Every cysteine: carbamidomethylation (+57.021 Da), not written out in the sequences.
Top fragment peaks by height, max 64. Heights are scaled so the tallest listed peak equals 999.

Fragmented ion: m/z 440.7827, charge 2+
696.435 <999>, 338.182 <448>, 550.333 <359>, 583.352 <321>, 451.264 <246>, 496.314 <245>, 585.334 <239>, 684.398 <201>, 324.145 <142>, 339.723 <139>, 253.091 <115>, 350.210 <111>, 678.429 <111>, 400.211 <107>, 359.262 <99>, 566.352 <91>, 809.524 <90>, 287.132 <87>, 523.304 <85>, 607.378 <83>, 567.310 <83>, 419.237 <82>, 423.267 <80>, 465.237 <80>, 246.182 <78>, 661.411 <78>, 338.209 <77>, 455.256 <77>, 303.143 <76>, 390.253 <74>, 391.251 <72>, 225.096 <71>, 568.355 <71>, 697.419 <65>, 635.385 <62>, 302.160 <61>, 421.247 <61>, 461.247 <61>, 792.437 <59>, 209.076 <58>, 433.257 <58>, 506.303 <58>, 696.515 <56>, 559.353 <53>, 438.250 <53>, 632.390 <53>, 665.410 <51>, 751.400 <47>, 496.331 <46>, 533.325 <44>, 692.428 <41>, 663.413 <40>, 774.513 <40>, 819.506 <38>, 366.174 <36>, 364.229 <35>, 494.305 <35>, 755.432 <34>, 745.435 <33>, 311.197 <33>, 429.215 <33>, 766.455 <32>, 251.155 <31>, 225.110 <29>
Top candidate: AILSHLVK - 99%
Formula: C41H73N11O10; Precursor error: -3.8 ppm; Cleavages seen: 6 of 7; Measured neutral mass: 879.551 Da
Peak assignments:
696.435 <999> <y6>, 338.182 <448> <int LSH>, 550.333 <359> <n/a>, 583.352 <321> <y5>, 451.264 <246> <int ILSH>, 496.314 <245> <n/a>, 585.334 <239> <n/a>, 684.398 <201> <n/a>, 324.145 <142> <n/a>, 339.723 <139> <y6-H2O(2+)>, 253.091 <115> <n/a>, 350.210 <111> <n/a>, 678.429 <111> <y6-H2O>, 400.211 <107> <n/a>, 359.262 <99> <y3>, 566.352 <91> <n/a>, 809.524 <90> <y7>, 287.132 <87> <n/a>, 523.304 <85> <n/a>, 607.378 <83> <n/a>, 567.310 <83> <n/a>, 419.237 <82> <n/a>, 423.267 <80> <n/a>, 465.237 <80> <n/a>, 246.182 <78> <y2>, 661.411 <78> <n/a>, 338.209 <77> <n/a>, 455.256 <77> <n/a>, 303.143 <76> <n/a>, 390.253 <74> <n/a>, 391.251 <72> <n/a>, 225.096 <71> <n/a>, 568.355 <71> <n/a>, 697.419 <65> <n/a>, 635.385 <62> <b6>, 302.160 <61> <n/a>, 421.247 <61> <n/a>, 461.247 <61> <n/a>, 792.437 <59> <n/a>, 209.076 <58> <n/a>, 433.257 <58> <n/a>, 506.303 <58> <n/a>, 696.515 <56> <n/a>, 559.353 <53> <n/a>, 438.250 <53> <n/a>, 632.390 <53> <n/a>, 665.410 <51> <n/a>, 751.400 <47> <n/a>, 496.331 <46> <y4>, 533.325 <44> <n/a>, 692.428 <41> <n/a>, 663.413 <40> <n/a>, 774.513 <40> <n/a>, 819.506 <38> <n/a>, 366.174 <36> <n/a>, 364.229 <35> <n/a>, 494.305 <35> <n/a>, 755.432 <34> <n/a>, 745.435 <33> <n/a>, 311.197 <33> <n/a>, 429.215 <33> <n/a>, 766.455 <32> <n/a>, 251.155 <31> <n/a>, 225.110 <29> <n/a>

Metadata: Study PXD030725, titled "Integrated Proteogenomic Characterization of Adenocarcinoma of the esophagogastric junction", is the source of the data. In terms of species, the sample is from Homo sapiens. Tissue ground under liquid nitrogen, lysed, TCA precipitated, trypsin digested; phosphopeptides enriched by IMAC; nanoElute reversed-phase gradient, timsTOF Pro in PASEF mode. Experimental condition: material: esophagogastric junction tissue. The protease used was trypsin.